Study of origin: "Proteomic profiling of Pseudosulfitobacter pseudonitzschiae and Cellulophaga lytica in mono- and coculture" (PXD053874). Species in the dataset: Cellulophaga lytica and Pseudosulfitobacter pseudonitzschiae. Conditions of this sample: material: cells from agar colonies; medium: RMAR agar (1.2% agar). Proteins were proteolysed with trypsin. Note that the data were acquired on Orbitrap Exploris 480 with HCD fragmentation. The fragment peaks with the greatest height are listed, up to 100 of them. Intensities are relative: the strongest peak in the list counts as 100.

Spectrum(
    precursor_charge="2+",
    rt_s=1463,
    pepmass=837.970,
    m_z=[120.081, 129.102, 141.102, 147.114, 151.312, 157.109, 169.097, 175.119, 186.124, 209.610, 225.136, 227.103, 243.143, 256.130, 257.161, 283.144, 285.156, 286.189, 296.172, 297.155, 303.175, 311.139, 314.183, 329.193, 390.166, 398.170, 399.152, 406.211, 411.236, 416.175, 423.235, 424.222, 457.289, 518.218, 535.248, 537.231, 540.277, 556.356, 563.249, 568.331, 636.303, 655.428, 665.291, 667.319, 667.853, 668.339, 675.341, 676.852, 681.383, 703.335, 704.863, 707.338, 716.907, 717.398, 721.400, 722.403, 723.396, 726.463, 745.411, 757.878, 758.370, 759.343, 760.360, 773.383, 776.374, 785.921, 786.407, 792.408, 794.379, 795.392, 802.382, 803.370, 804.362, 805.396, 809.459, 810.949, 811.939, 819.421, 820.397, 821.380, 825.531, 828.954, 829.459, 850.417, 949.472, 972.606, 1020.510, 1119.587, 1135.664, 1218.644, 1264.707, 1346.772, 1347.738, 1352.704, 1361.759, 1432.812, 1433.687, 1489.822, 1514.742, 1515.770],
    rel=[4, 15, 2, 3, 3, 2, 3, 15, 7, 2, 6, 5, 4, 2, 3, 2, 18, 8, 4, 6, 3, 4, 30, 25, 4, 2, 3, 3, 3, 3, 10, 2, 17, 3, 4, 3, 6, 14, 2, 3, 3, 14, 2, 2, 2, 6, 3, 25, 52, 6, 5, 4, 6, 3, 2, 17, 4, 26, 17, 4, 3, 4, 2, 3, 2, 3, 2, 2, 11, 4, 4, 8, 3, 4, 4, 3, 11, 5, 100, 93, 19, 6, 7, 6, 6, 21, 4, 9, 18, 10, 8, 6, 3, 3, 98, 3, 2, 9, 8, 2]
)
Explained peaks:
ion	m/z
y1	175.119
y3	329.193
y4	457.289
y5	556.356
y6	655.428
y7	726.463
y8	825.531
y9	972.606
y10	1135.664
y10++	568.331
y11	1264.707
y12	1361.759
y12++	681.383
y13	1432.812
y13++	716.907
y14	1489.822
y14++	745.411
y15++	809.459
b2	186.124
b3	243.143
b4	314.183
b5	411.236
b6	540.277
b7	703.335
b8	850.417
b9	949.472
b10	1020.510
b11	1119.587
b12	1218.644
b14++	722.403
y1-H2O	157.109
b2-NH3	169.097
b3-H2O	225.136
b4-H2O	296.172
b4-NH3	297.155
a4	286.189
precursor-H2O++	828.954
precursor-NH3++	829.459
PE internal	227.103
KGA internal	257.161
YF-CO internal	283.144
YF internal	311.139
PEY internal	390.166
PEYF internal	537.231
PEYFV internal	636.303
PEYFVA internal	707.338
immonium F	120.081
Top hit: GKGAPEYFVAVVKPGR
Match confidence: high, 99%
Competing matches: nothing close
Formula: C78H123N21O20
Backbone bonds with an ion: 15 of 15
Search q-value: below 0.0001
Protein match: Large ribosomal subunit protein uL16 (rplP, F0REZ9)
Protein positions: 86-101
Taxon: Cellulophaga lytica
Precursor neutral mass: 1673.925 Da